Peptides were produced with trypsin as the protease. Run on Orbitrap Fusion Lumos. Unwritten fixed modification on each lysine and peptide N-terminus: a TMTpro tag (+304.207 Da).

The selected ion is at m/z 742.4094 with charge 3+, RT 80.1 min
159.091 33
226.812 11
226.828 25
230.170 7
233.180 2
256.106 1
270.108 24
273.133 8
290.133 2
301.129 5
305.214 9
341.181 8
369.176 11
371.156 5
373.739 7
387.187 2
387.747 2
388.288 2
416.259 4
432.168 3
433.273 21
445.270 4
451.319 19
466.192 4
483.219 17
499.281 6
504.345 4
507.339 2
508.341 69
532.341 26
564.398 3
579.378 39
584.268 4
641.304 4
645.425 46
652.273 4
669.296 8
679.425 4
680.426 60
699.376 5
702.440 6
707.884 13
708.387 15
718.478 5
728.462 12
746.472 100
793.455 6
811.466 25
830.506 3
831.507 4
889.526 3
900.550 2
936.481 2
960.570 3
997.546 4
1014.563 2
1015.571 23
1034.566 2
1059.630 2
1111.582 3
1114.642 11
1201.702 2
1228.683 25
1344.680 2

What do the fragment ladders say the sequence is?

Since the precursor at m/z 742.4094 has charge 3+, its neutral mass is 2224.206 Da.

y series, C-terminal end first, starting from the mass of water plus a proton (19.018):
y1 451.319: +432.301 = K(+304.21)
y2 508.341: +57.022 = G
y3 579.378: +71.037 = A
y4 680.426: +101.048 = T
y5 811.466: +131.040 = M
y6 997.546: +186.080 = W
y7 1111.582: +114.036 = N
Mass difference, last y ion to MH+: 1113.63 = a gap (residues unknown)

The b series goes from the N-terminus, and its starting value is a proton (1.007):
b1 433.273: +432.266 = Q with the terminal +304.21
b2 532.341: +99.068 = V
b3 645.425: +113.084 = L/I
b4 746.472: +101.047 = T
b6 900.550: +154.078 = a gap that may be G + P (this step gives no order)
b7 1015.571: +115.021 = D
b8 1114.642: +99.071 = V
b9 1228.683: +114.041 = N

From these steps alone: QVLT<154.078>DVNWMTAGK. Leu and Ile weigh the same, so both are written L.

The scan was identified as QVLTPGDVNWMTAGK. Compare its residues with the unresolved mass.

154.078 Da is PG, whose residues add up to 154.074.
The peptide's calculated mass is 2224.217 Da.

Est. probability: 99%
Ion assignments: y1 +K = 451.319, y2 +G = 508.341, y3 +A = 579.378, y4 +T = 680.426, y5 +M = 811.466, y6 +W = 997.546, y6++ = 499.281, y7 +N = 1111.582, b1 +Q = 433.273, b2 +V = 532.341, b3 +L = 645.425, b4 +T = 746.472, b6 +PG = 900.550, b7 +D = 1015.571, b8 +V = 1114.642, b9 +N = 1228.683, y5-H2O = 793.455, b4-H2O = 728.462, a2 = 504.345, a4 = 718.478, internal PGD = 270.108, internal NW-CO = 273.133, internal NW = 301.129, internal PGDV = 369.176, internal TPGD = 371.156, internal NWM = 432.168, internal PGDVN = 483.219, internal PGDVNW = 669.296, imm W = 159.091, intact tag = 305.214